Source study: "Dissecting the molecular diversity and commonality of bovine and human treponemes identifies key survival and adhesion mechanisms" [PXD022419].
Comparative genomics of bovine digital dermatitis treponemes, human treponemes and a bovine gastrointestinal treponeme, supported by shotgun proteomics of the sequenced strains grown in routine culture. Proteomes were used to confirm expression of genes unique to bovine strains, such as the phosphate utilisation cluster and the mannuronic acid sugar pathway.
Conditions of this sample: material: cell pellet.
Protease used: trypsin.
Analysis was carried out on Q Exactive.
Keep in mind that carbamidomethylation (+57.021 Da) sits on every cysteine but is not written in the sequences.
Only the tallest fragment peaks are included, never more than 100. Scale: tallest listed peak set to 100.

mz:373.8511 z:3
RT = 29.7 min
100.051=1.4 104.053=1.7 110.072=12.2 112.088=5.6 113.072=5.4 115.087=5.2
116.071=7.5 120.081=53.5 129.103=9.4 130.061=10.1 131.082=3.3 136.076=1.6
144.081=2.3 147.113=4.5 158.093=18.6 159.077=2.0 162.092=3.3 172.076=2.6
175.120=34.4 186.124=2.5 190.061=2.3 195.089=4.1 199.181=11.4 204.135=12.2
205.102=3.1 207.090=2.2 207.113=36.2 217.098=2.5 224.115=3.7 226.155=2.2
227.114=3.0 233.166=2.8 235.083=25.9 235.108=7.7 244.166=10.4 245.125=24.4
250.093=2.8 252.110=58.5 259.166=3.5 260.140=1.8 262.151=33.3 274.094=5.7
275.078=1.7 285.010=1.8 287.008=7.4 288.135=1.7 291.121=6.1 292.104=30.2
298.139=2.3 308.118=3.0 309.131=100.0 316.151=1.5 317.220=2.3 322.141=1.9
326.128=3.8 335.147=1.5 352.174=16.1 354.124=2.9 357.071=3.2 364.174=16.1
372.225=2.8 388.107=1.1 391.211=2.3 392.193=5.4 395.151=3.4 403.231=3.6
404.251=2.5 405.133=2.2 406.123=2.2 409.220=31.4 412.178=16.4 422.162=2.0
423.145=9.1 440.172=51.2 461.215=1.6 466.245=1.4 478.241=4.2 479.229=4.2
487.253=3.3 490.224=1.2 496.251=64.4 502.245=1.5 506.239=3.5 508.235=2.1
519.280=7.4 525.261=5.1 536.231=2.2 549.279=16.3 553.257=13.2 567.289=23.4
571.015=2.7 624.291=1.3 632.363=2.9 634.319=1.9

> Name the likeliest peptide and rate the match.
NHGMIASFSR
Estimated confidence: 99%
Also possible: none found

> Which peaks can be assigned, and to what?
b3: 309.131
y4: 496.251
b2: 252.110
imm F: 120.081
b4: 440.172
internal-SF-CO: 207.113
y1: 175.120
y2: 262.151
y3: 409.220
b3-NH3: 292.104
b2-NH3: 235.083
y2-NH3: 245.125
y5: 567.289
y1-NH3: 158.093
a4: 412.178
y5-H2O: 549.279
b5: 553.257
imm H: 110.072
b4-NH3: 423.145
internal-SF: 235.108
b3-H2O: 291.121
imm R-NH3: 112.088
y3-NH3: 392.193
a5: 525.261
y4-NH3: 479.229
y4-H2O: 478.241
internal-HG: 195.089
internal-HGM: 326.128
a2: 224.115
internal-AS-CO: 131.082
internal-SF-H2O: 217.098
y3-H2O: 391.211
b5-NH3: 536.231
b4-H2O: 422.162
internal-AS: 159.077
internal-SFS: 322.141
imm M: 104.053
b6: 624.291

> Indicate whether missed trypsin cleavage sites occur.
No missed cleavages.

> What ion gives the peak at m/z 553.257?
The annotation at m/z 553.257 is b5, which stands for the first 5 residues (NHGMI), charge 1+.